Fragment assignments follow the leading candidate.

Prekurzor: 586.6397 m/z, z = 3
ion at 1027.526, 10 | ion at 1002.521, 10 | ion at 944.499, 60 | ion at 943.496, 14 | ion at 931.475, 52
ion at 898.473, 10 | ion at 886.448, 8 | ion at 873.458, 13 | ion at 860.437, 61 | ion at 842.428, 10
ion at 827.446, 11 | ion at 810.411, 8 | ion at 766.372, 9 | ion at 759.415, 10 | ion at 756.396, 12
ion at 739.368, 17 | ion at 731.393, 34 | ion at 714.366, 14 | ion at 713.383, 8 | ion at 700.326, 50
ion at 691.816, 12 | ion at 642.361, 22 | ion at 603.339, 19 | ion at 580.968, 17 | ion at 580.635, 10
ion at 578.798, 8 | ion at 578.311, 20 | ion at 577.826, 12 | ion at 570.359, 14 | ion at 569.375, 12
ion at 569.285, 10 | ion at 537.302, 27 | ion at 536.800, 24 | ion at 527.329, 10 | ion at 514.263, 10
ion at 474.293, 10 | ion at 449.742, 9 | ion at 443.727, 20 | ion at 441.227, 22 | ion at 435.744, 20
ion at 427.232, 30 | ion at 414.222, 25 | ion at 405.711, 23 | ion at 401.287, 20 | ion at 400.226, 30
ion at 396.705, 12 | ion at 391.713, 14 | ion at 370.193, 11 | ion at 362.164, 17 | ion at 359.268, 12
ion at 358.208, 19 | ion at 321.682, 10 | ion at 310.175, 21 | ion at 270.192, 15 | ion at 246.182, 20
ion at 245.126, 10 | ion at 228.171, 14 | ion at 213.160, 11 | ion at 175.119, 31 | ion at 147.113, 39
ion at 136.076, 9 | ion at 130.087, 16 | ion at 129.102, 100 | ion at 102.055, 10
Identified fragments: y1 +K = 147.113, y2 +V = 246.182, y3 +I = 359.268, y4 +D = 474.293, y5 +E = 603.339, y6 +Q = 731.393, y7 +E = 860.437, y8 +A = 931.475, y9 +A = 1002.521, b2 +RL = 270.192, b4 +KE = 527.329, b5 +D = 642.361, b5++ = 321.682, b6 +N = 756.396, b7 +A = 827.446, b7++ = 414.222, b8 +A = 898.473, b8++ = 449.742, b9 +E = 1027.526, b9++ = 514.263, b12++ +QED = 700.326, y1-H2O = 129.102, y1-NH3 = 130.087, y2-H2O = 228.171, y6-H2O = 713.383, y6-NH3 = 714.366, y7-H2O = 842.428, b6-NH3 = 739.368, b6-NH3++ = 370.193, b7-NH3 = 810.411, b7-NH3++ = 405.711, b8-NH3++ = 441.227, b10-H2O++ = 569.285, b12-NH3++ = 691.816, p-H2O+++ = 580.635, p-NH3+++ = 580.968, int. IV = 213.160, imm. E = 102.055
Proposed peptide: RLKEDNAAEQEDIVK
Posterior probability: 99%
Calculated mass: 1756.8955 Da
Backbone bonds with an ion: 12 of 14
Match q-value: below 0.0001
Residues the ladder does not order: R1-L2, K3-E4

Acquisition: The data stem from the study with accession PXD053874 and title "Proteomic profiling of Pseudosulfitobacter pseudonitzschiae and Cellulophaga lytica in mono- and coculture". Organisms in this study: Cellulophaga lytica and Pseudosulfitobacter pseudonitzschiae. Conditions of this sample: material: cells from agar colonies; medium: RMAR agar (1.2% agar). Peptides were produced with trypsin as the protease. Fragmentation by HCD; spectra measured on Orbitrap Exploris 480.